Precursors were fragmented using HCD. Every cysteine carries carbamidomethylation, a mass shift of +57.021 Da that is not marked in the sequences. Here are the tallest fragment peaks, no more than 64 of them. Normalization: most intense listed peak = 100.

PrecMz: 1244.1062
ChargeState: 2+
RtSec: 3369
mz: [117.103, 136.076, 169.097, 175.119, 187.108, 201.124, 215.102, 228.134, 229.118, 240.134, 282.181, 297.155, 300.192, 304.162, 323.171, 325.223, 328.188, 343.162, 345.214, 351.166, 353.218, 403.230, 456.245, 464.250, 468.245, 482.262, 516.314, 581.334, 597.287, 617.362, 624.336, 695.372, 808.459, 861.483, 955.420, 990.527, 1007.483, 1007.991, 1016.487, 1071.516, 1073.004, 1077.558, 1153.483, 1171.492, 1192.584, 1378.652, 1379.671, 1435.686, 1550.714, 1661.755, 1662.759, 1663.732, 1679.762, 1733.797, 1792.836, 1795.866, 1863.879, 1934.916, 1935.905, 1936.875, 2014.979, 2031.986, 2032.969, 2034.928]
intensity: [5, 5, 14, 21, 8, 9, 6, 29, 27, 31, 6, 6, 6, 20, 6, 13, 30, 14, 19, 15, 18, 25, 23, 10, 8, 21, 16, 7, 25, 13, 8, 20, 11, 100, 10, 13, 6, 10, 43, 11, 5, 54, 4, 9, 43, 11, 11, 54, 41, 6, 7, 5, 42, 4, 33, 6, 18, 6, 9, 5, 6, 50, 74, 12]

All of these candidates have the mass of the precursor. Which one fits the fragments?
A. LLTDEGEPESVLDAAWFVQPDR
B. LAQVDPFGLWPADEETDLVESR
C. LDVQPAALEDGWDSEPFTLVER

Pick C, LDVQPAALEDGWDSEPFTLVER. Matched ions (b and y): 1 for A, 3 for B and 23 for C.

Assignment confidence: 99%
What each peak is: y1 175.12, y2 304.16, y3 403.23, y4 516.31, y5 617.36, y7 861.48, y8 990.53, y9 1077.56, y10 1192.58, y11 1378.65, y12 1435.69, y13 1550.71, y14 1679.76, y15 1792.84, y16 1863.88, y17 1934.92, y18(2+) 1016.49, b2 229.12, b3 328.19, b4 456.25, b6 624.34, b7 695.37, b8 808.46, y14-18 1661.76, y18-18(2+) 1007.48, y19-18(2+) 1071.52, a2 201.12, a3 300.19, int. PA 169.10, int. DV-28 187.11, int. DV 215.10, int. VQ 228.13, int. PAA 240.13, int. QPA 297.16, int. DVQ 343.16, int. PAAL 353.22, int. PAALE 482.26, int. PAALED 597.29, y18-18(2+) 13C 1007.99, y14-18 13C 1662.76, y17 13C 1935.91